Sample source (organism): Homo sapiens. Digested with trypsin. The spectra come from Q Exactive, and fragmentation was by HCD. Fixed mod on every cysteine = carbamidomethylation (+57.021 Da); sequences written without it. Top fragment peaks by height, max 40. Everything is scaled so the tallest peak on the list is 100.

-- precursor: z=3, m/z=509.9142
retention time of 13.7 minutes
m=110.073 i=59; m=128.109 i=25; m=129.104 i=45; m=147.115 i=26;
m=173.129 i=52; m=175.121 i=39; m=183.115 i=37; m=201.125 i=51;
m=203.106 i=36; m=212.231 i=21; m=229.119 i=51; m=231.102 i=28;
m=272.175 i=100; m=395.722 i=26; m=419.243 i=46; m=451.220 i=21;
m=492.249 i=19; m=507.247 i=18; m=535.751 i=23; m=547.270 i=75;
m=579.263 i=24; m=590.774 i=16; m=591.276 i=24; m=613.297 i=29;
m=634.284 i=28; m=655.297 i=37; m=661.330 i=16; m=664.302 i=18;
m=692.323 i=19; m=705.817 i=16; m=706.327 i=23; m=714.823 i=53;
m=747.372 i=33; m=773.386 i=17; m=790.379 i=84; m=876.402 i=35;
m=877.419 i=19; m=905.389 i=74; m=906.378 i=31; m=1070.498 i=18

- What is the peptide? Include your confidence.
  VTEQGHELSNEER
Confidence in the match: 0.99
Other candidates: nothing close

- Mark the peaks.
  110.073 (imm H) | 173.129 (a2) | 175.121 (y1) | 183.115 (b2-H2O) | 201.125 (b2) | 507.247 (y8²⁺) | 535.751 (y9²⁺) | 590.774 (y10-H2O²⁺) | 591.276 (y10-NH3²⁺) | 634.284 (y5) | 655.297 (y11-H2O²⁺) | 664.302 (y11²⁺) | 705.817 (y12-H2O²⁺) | 706.327 (y12-NH3²⁺) | 714.823 (y12²⁺) | 747.372 (y6) | 876.402 (y7) | 877.419 (b8-NH3) | 1070.498 (y9)

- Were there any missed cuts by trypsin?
  No, none.

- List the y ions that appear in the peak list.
  y1, y5, y6, y7, y8, y9, y11 and y12.

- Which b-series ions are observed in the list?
  b2.

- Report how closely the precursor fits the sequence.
  The m/z should be 509.9060 in theory, so the error is +16.1 ppm.